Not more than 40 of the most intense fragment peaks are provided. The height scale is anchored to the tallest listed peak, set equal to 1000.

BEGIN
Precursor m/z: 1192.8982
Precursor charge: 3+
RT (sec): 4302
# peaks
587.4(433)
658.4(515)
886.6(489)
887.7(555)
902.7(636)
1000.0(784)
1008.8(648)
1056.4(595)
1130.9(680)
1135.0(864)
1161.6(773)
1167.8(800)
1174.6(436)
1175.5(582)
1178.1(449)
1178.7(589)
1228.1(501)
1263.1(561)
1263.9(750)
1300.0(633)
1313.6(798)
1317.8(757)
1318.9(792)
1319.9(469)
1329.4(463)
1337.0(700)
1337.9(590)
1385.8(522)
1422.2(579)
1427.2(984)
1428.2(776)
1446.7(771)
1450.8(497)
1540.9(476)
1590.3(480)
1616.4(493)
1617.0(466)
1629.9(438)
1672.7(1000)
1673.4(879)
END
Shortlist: {"MSDLLQDVNQQLDQTAN[Deamidated]TLESTDQDIANQIRG picked at isotope +1": 0.35, "MSDLLQDVNQQLDQ[Deamidated]TANTLESTDQDIANQIRG picked at isotope +1": 0.20}
Measured neutral mass: 3575.673 Da (M+1 peak)
Ions assigned (first sequence): 587.4 y5; 658.4 y6; 886.6 y8; 902.7 b8; 1317.8 y12; 1385.8 b12; 1446.7 y13; 1616.4 b29++

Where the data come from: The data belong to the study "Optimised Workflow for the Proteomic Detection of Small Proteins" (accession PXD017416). The material is from Bacillus subtilis subsp. subtilis str. 168. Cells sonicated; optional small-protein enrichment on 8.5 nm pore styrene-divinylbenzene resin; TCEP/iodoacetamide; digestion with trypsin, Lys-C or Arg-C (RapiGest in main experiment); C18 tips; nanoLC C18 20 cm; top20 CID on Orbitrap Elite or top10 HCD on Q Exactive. Sample details: strain: 168 trp+; material: cells (intracellular proteins); extract: Lys-C digest; method: LTQ Orbitrap Elite, CID. The peptides come from proteins digested with trypsin. The spectra were recorded with CID fragmentation. MS2 resolution: low (0.5 m/z tolerance).